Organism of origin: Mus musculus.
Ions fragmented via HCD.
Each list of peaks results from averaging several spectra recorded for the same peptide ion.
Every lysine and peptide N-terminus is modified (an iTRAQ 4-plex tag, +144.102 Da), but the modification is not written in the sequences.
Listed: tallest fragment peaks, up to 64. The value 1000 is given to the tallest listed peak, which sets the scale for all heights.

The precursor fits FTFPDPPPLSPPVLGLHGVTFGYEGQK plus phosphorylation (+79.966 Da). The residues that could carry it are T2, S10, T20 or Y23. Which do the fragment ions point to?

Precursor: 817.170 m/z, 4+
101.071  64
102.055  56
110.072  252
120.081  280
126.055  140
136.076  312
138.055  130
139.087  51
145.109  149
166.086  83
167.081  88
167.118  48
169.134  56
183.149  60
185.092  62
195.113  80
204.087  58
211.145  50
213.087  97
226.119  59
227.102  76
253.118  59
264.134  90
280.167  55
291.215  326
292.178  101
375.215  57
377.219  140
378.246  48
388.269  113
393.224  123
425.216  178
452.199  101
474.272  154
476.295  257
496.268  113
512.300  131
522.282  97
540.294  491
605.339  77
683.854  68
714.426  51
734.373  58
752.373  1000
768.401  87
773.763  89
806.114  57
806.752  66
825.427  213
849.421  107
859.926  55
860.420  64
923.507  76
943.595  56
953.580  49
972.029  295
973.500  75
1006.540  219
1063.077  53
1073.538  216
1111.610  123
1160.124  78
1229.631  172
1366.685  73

The ions b2 at 393.224, b3 at 540.294 and b5 at 752.373 fit S10 and not T2. A modification at S10 accounts for y17^2+ at 972.029, y8 at 1073.538 and y10 at 1229.631, whereas one at T20 does not. Fits S10, not Y23: y6 at 825.427, y17^2+ at 972.029 and y8 at 1073.538. Localized to S10: FTFPDPPPLS(+79.97)PPVLGLHGVTFGYEGQK.

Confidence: secure, 99%
Peak assignments: {"101.071": "imm(Q)", "102.055": "imm(E)", "110.072": "imm(H)", "120.081": "imm(F)", "136.076": "imm(Y)", "145.109": "whole tag", "167.118": "internal-PP-CO", "183.149": "internal-PL-CO", "185.092": "internal-PD-CO", "195.113": "internal-PP", "211.145": "internal-PL", "213.087": "internal-PD", "291.215": "y1", "292.178": "b1", "375.215": "b2-H2O", "393.224": "b2", "476.295": "y3", "512.300": "a3", "522.282": "b3-H2O", "540.294": "b3", "605.339": "y4", "683.854": "y11^2+", "752.373": "b5", "768.401": "y5", "825.427": "y6", "849.421": "b6", "923.507": "y16^2+", "972.029": "y17^2+", "1006.540": "y18-H3PO4^2+", "1063.077": "y19-H3PO4^2+", "1073.538": "y8", "1111.610": "y20-H3PO4^2+", "1229.631": "y10", "1366.685": "y11"}